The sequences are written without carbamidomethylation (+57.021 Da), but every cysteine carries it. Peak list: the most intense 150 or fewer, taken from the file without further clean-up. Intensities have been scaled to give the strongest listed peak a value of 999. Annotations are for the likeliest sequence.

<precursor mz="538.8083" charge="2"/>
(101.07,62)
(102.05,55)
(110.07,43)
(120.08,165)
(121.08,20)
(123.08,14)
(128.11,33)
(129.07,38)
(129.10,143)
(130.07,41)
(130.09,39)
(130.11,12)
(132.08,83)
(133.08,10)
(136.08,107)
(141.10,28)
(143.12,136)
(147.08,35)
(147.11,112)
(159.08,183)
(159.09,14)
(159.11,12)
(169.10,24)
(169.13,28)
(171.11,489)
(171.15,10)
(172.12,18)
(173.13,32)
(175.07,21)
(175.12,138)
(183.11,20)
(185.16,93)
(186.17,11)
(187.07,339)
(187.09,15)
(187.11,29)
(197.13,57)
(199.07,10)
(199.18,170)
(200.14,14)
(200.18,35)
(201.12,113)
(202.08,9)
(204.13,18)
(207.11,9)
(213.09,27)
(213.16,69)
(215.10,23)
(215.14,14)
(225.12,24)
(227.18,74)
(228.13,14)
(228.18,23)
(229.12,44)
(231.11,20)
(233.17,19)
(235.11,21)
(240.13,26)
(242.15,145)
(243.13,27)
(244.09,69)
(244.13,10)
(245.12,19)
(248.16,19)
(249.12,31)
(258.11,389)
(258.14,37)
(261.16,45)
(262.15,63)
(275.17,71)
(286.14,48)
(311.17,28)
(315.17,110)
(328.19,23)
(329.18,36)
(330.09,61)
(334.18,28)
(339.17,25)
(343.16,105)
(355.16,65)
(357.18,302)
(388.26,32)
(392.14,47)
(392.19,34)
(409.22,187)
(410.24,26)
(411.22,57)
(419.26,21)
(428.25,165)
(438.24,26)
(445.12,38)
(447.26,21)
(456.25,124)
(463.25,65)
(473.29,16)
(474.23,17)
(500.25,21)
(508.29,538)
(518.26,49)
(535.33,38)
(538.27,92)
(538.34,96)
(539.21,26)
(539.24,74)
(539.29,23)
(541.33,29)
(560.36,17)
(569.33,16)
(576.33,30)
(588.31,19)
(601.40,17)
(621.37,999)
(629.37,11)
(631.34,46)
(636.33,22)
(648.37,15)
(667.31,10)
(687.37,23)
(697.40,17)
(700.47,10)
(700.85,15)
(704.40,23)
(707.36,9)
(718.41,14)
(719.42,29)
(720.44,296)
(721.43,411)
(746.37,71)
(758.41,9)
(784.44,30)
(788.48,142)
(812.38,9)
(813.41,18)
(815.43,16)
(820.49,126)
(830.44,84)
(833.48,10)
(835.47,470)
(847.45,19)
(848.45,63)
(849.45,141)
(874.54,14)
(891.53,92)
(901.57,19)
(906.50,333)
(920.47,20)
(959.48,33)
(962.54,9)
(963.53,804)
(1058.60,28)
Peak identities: y1 +R 175.12, y2 +S 262.15, y3 +F 409.22, y4 +V 508.29, y5 +I 621.37, y6 +V 720.44, y7 +D 835.47, y8 +A 906.50, y9 +G 963.53, b2 +LG 171.11, b3 +A 242.15, b4 +D 357.18, b5 +V 456.25, b6 +I 569.33, y2-NH3 245.12, y3-NH3 392.19, b4-H2O 339.17, b5-H2O 438.24, a2 143.12, a4 329.18, a5 428.25, a6 541.33, int GA-CO 101.07, int GA 129.07, int AD-CO 159.08, int VI-CO 185.16, int AD 187.07, int DV-CO 187.11, int FS-CO 207.11, int VI 213.16, int DV 215.10, int FS 235.11, int GAD 244.09, int ADV 286.14, int DVI 328.19, int VFS 334.18, int GADV 343.16, int IVFS 447.26, immonium F 120.08, immonium F iso1 121.08, b2 iso1 172.12, int VI-CO iso1 186.17
Best match: LGADVIVFSR, 0.99
Formula: C49H81N13O14; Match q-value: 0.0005; Observed mass: 1075.602 Da; Residues the ladder does not order: none

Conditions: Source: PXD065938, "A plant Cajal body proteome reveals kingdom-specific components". The sample derives from Nicotiana benthamiana. Experimental condition: material: leaf nuclear fractions and isolated Cajal bodies; extract: fluorescence-activated sorted nuclei and particles, crosslink reversed; method: label-free, Orbitrap Exploris 480, top20 HCD; pooled peak list. Digested with trypsin. Processing: isotope clusters collapsed and converted to charge 1; other peaks left as measured.